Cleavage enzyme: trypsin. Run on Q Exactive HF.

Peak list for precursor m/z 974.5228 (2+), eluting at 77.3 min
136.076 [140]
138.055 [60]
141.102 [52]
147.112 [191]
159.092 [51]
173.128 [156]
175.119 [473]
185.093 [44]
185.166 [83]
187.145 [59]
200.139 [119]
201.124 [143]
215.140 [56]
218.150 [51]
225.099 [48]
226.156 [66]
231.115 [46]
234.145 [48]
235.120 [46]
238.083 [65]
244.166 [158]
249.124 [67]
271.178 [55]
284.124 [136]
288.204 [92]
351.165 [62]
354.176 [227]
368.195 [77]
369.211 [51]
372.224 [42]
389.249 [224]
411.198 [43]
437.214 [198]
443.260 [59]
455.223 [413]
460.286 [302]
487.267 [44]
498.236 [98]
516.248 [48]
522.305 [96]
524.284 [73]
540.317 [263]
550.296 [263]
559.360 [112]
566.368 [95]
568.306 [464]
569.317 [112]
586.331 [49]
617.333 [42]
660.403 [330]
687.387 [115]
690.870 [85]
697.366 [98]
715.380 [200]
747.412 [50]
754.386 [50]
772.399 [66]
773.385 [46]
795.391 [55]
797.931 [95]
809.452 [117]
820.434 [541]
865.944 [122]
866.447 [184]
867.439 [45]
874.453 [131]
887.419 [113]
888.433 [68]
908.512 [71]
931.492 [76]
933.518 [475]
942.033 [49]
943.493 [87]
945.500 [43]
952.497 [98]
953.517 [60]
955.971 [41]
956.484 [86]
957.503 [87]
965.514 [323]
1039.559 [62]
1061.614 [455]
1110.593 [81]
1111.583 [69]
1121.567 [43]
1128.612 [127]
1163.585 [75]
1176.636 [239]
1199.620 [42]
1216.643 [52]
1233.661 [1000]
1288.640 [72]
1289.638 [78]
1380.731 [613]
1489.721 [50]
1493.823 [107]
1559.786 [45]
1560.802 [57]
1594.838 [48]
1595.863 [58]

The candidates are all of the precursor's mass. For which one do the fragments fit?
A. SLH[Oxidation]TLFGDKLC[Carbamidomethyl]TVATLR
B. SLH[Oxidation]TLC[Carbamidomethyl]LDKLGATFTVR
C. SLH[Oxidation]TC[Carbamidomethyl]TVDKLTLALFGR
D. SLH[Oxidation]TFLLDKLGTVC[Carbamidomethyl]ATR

Option A, SLH[Oxidation]TLFGDKLC[Carbamidomethyl]TVATLR. b and y ions matched in the spectrum: 29 for A, 13 for B, 9 for C and 13 for D.

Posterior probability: 90%
Annotated peaks:
- a2, 173.128
- y1, 175.119
- int TL-CO, 187.145
- b2, 201.124
- int TL, 215.140
- y2-NH3, 271.178
- y2, 288.204
- b3, 354.176
- int LH[Oxidation]T, 368.195
- y3-NH3, 372.224
- y3, 389.249
- b4-H2O, 437.214
- y4-NH3, 443.260
- b4, 455.223
- y4, 460.286
- y9-H2O++, 522.305
- a5, 540.317
- b5-H2O, 550.296
- y5, 559.360
- b5, 568.306
- y11++, 617.333
- y6, 660.403
- y12++, 690.870
- b6-H2O, 697.366
- b6, 715.380
- y13++, 747.412
- b7-H2O, 754.386
- b7, 772.399
- y14++, 797.931
- y7, 820.434
- y15-NH3++, 865.944
- y15-NH3++ 13C, 866.447
- y15++, 874.453
- b8, 887.419
- y8, 933.518
- parent-H2O++, 965.514
- y9, 1061.614
- b10-H2O, 1110.593
- b10-NH3, 1111.583
- b10, 1128.612
- y10, 1176.636
- y11-NH3, 1216.643
- y11, 1233.661
- b11, 1288.640
- b11 13C, 1289.638
- y12, 1380.731
- y13, 1493.823
- b14, 1559.786
- b14 13C, 1560.802
- y14, 1594.838